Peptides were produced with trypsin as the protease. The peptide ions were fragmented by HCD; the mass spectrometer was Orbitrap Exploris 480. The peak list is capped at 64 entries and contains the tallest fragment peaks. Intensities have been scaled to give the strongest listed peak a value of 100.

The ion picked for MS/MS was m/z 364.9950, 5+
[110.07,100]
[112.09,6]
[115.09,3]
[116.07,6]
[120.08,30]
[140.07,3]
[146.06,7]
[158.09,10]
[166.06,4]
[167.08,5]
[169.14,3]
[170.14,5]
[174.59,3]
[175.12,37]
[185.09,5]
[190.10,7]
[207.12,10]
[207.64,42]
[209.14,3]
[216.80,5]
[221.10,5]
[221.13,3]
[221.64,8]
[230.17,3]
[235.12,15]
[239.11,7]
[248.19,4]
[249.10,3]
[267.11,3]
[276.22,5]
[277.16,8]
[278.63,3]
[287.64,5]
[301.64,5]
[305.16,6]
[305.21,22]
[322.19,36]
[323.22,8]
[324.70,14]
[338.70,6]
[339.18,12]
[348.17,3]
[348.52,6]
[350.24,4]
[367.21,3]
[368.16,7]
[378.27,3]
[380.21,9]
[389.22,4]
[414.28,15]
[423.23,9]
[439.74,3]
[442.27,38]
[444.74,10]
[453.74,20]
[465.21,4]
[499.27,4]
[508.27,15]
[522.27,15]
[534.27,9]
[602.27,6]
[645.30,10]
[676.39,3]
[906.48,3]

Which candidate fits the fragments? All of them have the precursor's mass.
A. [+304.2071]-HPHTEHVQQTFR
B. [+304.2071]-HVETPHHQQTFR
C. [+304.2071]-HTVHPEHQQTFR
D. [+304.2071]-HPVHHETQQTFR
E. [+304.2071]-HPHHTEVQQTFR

Best fit: A
b and y ions with a match: 12 for A, 5 for B, 5 for C, 5 for D and 9 for E.

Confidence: 99%
Annotated peaks:
- 110.07: imm(H)
- 112.09: imm(R-NH3)
- 120.08: imm(F)
- 158.09: y1-NH3
- 175.12: y1
- 207.12: int(PH-CO)
- 221.10: int(HT-H2O)
- 221.64: b1^2+
- 235.12: int(PH)
- 239.11: int(HT)
- 249.10: int(EH-H2O)
- 267.11: int(EH)
- 305.16: y2-NH3
- 305.21: whole tag
- 322.19: y2
- 338.70: b3^2+
- 348.52: b6^3+
- 368.16: int(HTE)
- 380.21: b4-H2O^2+
- 389.22: b4^2+
- 414.28: a1
- 423.23: y3
- 442.27: b1
- 444.74: b5-H2O^2+
- 453.74: b5^2+
- 465.21: int(PHTE)
- 522.27: b6^2+
- 534.27: y4-NH3
- 602.27: int(PHTEH)
- 676.39: b3
- 906.48: b5